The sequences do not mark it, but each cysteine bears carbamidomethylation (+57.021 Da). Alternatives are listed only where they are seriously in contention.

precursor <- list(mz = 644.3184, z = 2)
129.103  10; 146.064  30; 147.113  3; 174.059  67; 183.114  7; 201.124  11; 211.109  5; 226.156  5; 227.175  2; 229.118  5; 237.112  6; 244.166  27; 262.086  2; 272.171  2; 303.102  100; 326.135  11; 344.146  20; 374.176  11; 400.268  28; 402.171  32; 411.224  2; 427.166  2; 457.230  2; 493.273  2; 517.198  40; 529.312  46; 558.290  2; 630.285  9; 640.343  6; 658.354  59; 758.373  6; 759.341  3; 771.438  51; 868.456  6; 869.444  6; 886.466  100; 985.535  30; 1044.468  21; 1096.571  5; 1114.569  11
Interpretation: (ac)-MEVDIEERPK
Est. probability: 0.99
Close rivals: none close
Theoretical neutral mass: 1286.6177 Da
Error: +3.6 ppm
Matched intensity: 96%
Cleavages seen: 9 of 9
Order not shown by the fragments: none
Ion assignments: 147.113 = y1; 244.166 = y2; 400.268 = y3; 529.312 = y4; 658.354 = y5; 771.438 = y6; 886.466 = y7; 985.535 = y8; 493.273 = y8++; 1114.569 = y9; 174.059 = b1; 303.102 = b2; 402.171 = b3; 517.198 = b4; 630.285 = b5; 1044.468 = b8; 129.103 = y1-H2O; 226.156 = y2-H2O; 640.343 = y5-H2O; 868.456 = y7-H2O; 869.444 = y7-NH3; 1096.571 = y9-H2O; 146.064 = a1; 374.176 = a3; 201.124 = int. EV-CO; 211.109 = int. EV-H2O; 229.118 = int. EV; 326.135 = int. EVD-H2O; 344.146 = int. EVD; 457.230 = int. EVDI

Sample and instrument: This one is from Homo sapiens. Fragmentation used: HCD.